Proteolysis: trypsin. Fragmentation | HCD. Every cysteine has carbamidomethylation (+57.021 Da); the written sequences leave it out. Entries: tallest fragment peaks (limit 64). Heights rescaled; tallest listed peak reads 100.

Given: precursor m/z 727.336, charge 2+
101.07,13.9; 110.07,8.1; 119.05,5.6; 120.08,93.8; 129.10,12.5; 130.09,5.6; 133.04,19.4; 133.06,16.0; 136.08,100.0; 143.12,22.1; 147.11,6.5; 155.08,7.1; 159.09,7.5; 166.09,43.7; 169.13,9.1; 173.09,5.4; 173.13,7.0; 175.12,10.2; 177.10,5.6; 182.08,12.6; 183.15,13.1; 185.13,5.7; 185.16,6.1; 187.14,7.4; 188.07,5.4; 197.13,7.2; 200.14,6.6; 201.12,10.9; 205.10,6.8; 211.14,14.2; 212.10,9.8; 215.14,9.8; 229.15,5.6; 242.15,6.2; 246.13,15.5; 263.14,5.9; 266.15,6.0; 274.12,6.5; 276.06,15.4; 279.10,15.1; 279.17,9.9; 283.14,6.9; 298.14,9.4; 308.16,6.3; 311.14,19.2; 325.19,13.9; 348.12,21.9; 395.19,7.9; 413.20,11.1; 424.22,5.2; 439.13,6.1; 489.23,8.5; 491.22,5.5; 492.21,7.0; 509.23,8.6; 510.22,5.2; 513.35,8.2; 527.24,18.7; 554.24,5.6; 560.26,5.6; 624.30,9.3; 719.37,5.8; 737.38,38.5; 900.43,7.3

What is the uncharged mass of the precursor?
It is 1452.657 Da, since (m/z − 1.00728) × 2 gives that value.

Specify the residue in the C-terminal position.
F = phenylalanine.

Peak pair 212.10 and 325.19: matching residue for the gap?
The spacing comes out at 113.09. That corresponds to leucine or isoleucine (L/I), residue mass 113.08.

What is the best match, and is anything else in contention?
1. NPLSDPLYDCIF (confidence 99%)

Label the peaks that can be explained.
y1 166.09
y2 279.17
b2 212.10
b3 325.19
b5 527.24
b6 624.30
b7 737.38
b3-NH3 308.16
b4-NH3 395.19
b5-H2O 509.23
b5-NH3 510.22
b7-H2O 719.37
internal-LS-CO 173.13
internal-PL-CO 183.15
internal-LS 201.12
internal-PL 211.14
internal-CI-CO 246.13
internal-CI 274.12
internal-DC 276.06
internal-YD 279.10
internal-PLSD 413.20
internal-YDC 439.13
internal-DPLY 489.23
immonium F 120.08
immonium C(cam) 133.04
immonium Y 136.08

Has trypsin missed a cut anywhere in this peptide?
Missed cleavages: none.

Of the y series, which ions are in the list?
y1 and y2.

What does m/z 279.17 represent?
m/z 279.17, ion y2, the last 2 residues (IF), charge 1+.

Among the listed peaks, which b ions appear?
b2, b3, b5, b6 and b7.